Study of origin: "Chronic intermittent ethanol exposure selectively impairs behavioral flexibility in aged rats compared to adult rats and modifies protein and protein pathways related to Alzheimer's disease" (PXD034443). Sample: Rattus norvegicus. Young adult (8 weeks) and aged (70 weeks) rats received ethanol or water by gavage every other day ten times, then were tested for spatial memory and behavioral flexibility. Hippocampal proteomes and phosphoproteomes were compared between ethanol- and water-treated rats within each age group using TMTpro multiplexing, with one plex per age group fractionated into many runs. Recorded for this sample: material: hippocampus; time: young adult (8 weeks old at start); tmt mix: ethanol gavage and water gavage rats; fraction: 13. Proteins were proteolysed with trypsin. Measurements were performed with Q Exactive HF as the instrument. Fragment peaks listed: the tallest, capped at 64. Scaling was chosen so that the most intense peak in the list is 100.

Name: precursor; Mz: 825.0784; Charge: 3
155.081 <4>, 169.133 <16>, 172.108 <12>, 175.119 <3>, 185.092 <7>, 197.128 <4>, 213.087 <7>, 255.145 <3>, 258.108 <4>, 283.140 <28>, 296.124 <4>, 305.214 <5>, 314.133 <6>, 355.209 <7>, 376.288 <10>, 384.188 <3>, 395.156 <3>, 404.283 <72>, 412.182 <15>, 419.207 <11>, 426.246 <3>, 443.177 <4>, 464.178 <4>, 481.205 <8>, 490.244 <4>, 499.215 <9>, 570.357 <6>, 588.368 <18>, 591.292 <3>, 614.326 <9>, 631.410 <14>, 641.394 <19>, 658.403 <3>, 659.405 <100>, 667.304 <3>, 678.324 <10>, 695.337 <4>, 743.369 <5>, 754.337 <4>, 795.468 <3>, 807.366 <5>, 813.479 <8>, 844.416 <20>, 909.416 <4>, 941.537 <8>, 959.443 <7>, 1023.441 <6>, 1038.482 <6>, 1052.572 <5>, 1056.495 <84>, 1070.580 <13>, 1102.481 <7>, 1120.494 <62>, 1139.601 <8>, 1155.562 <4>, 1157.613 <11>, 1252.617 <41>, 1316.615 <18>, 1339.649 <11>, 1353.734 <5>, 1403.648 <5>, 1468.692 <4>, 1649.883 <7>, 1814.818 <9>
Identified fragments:
  155.081 PG internal
  169.133 PV-CO internal
  175.119 y1
  185.092 PS internal
  197.128 PV internal
  213.087 PD internal
  258.108 QE internal
  283.140 PGQ internal
  296.124 ESP-H2O internal
  305.214 tag ion
  314.133 ESP internal
  355.209 y3-CH4SO
  376.288 a1
  404.283 b1
  412.182 PGQE internal
  419.207 y3
  426.246 y4-CH4SO
  443.177 PDTE internal
  490.244 y4
  499.215 PGQES internal
  570.357 b3-H2O
  588.368 b3
  591.292 y5
  614.326 y6-CH4SO
  631.410 a4
  641.394 b4-H2O
  659.405 b4
  678.324 y6
  743.369 y7-CH4SO
  795.468 b6-H2O
  807.366 y7
  813.479 b6
  844.416 y8-CH4SO
  941.537 b7
  959.443 y9-CH4SO
  1023.441 y9
  1052.572 b8-H2O
  1056.495 y10-CH4SO
  1070.580 b8
  1102.481 y10-H2O
  1120.494 y10
  1139.601 b9-H2O
  1155.562 y11-CH4SO
  1157.613 b9
  1252.617 y12-CH4SO
  1316.615 y12
  1339.649 y13-CH4SO
  1353.734 b11
  1403.648 y13
  1468.692 y14-CH4SO
  1814.818 y17
Peptide call: (tmtpro)-VPSAPGQESPVPDTESTAPM(ox)R (almost certain, 99%)
Elemental formula: C98[13C]7H170N26[15N]2O38S | Precursor mass error: +0.3 ppm | Matched intensity: 92% | Bond coverage: 15 of 20 | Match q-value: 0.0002 | Order not shown by the fragments: P2-S3, P5-G6, P10-V11, D13-T14, P19-M20